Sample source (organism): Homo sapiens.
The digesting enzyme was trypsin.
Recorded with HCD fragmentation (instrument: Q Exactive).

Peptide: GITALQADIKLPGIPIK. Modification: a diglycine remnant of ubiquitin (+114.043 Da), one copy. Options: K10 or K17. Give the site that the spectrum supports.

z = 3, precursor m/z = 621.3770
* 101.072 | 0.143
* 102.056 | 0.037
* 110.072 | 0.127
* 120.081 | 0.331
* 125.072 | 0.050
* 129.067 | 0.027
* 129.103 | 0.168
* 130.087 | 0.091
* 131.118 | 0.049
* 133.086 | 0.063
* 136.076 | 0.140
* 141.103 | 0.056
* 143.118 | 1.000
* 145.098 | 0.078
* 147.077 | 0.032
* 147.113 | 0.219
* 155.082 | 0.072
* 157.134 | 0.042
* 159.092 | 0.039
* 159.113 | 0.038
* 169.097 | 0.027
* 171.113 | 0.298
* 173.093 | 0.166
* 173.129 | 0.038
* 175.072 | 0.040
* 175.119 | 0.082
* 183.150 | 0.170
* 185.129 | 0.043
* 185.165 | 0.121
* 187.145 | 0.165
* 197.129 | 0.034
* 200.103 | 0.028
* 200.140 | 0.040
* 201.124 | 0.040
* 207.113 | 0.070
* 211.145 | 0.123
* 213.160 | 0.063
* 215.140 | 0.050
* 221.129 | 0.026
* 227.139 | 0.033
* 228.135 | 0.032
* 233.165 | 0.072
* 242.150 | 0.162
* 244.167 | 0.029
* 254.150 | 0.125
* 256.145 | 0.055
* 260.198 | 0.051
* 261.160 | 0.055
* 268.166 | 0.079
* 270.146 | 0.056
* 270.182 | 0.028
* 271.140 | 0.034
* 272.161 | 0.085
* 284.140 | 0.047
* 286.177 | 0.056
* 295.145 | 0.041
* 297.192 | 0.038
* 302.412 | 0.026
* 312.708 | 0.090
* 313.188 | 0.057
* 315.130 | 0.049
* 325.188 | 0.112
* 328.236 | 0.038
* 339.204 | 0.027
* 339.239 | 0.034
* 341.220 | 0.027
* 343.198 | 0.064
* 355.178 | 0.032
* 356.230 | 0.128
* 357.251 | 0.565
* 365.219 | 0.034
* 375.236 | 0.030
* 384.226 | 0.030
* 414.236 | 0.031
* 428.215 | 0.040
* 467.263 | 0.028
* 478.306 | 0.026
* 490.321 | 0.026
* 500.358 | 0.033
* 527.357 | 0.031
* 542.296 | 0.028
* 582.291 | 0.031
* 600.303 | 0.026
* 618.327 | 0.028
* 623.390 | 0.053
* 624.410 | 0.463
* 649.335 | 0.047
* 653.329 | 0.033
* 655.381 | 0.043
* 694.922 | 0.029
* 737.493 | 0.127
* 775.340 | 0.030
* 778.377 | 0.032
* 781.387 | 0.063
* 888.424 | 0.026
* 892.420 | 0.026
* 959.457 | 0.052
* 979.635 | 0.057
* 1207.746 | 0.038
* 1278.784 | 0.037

Judged by y(1) at 147.113, y(3) at 357.251 and y(6) at 624.410, the fit is to K10 and not to K17. K10 bears the modification, and the peptide is GITALQADIK(gg)LPGIPIK.

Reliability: 99%
Explained peaks:
immonium Q 101.07
y(1)-18 129.10
y(1)-17 130.09
a(2) 143.12
int TA-28 145.10
y(1) 147.11
int PG 155.08
int AL-28 157.13
b(2) 171.11
int TA 173.09
int LP-28 183.15
int AL 185.13
int IT-28 187.15
int IT-18 197.13
int QA 200.10
int LP 211.15
int IT 215.14
int LQ 242.15
a(3) 244.17
b(3)-18 254.15
y(2) 260.20
int LPG 268.17
b(3) 272.16
int ITA 286.18
y(6)^2 312.71
int ALQ 313.19
int QAD 315.13
b(4)-18 325.19
int IK(gg)-28 328.24
y(3)-18 339.24
b(4) 343.20
int IK(gg) 356.23
y(3) 357.25
int PGIP 365.22
int ALQA 384.23
int TALQ 414.24
int LQAD 428.22
int PGIPI 478.31
y(8)^2 490.32
y(5) 527.36
int ADIK(gg) 542.30
y(6) 624.41
b(7) 655.38
y(12)-18^2 694.92
y(7) 737.49
y(8) 979.64
y(10) 1207.75
y(11) 1278.78